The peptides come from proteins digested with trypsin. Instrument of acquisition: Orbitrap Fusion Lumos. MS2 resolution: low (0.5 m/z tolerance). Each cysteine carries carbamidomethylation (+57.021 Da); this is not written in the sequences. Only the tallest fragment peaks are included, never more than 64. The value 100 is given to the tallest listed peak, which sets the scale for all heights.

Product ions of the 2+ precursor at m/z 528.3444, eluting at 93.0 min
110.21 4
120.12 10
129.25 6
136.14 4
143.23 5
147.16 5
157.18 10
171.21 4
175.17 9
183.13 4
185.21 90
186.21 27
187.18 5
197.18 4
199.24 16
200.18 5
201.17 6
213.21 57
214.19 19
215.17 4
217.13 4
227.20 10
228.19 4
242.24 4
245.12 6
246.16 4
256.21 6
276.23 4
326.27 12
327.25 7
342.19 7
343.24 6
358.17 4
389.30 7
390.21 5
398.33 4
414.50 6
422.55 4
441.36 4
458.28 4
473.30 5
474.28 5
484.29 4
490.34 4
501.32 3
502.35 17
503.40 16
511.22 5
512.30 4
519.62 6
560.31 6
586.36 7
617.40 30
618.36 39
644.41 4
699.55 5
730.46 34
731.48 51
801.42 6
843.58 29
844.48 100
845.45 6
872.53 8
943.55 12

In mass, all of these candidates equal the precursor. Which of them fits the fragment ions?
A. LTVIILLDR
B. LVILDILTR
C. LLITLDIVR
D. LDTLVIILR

Answer B: LVILDILTR. Matches among the b and y ions: 2 for A, 10 for B, 4 for C and 2 for D.

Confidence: confident
Matched peaks: a2 at 185.21, b2 at 213.21, y6 at 730.46, y5 at 617.40, y7 at 843.58, y4 at 502.35, b3 at 326.27, y1-H2O at 157.18, y1 at 175.17, y3 at 389.30, y2 at 276.23, y4-H2O at 484.29